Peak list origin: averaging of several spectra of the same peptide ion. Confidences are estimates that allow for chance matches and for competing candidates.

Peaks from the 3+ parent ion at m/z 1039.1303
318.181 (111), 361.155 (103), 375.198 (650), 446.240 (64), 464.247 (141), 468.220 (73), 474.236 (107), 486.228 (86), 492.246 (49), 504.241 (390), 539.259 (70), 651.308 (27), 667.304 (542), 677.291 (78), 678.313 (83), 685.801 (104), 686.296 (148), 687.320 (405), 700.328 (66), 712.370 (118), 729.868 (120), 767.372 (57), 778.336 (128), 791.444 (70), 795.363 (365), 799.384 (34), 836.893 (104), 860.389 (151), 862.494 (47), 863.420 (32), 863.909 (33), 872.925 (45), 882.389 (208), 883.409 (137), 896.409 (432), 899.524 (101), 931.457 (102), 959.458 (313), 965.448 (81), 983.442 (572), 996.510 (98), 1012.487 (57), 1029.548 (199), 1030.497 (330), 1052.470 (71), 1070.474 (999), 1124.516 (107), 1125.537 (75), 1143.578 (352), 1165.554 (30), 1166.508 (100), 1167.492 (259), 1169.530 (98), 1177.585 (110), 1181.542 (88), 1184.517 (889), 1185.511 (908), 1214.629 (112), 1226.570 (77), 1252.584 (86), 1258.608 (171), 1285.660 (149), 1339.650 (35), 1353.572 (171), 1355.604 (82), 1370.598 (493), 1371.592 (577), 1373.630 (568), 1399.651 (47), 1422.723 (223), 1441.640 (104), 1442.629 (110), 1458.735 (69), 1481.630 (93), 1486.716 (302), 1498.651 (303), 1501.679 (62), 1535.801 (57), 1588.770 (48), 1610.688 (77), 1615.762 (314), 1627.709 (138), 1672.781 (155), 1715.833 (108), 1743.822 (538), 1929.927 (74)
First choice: FGSSISGSHVAIDDIEGAWN[Deamidated]SSTQ[Deamidated]YEGGNK [confident]
PTMs: deamidation on N20 and deamidation on Q24 | Theoretical neutral mass: 3114.3690 Da | Share of listed intensity explained: 39% | Protein: Glutamine synthetase (glnA, P0A9C5) | Location: 141-170 | Protein's organism: Escherichia coli
Ions assigned: y3 = 318.181, y4 = 375.198, a5 = 464.247, b5-H2O = 474.236, y5-H2O = 486.228, b5 = 492.246, y5 = 504.241, y6 = 667.304, b14-H2O²⁺ = 678.313, b14²⁺ = 687.320, y7-H2O = 778.336, b16-H2O²⁺ = 799.384, b17²⁺ = 836.893, b9 = 860.389, a10 = 931.457, b10 = 959.458, b19²⁺ = 965.448, b11-H2O = 1012.487, b11 = 1030.497, b12 = 1143.578, b13 = 1258.608, b14 = 1373.630, a15 = 1458.735, b15 = 1486.716, b16 = 1615.762, b17 = 1672.781, a18 = 1715.833, b18 = 1743.822

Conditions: The biological material was derived from Escherichia coli. Tandem mass spectra were obtained by HCD.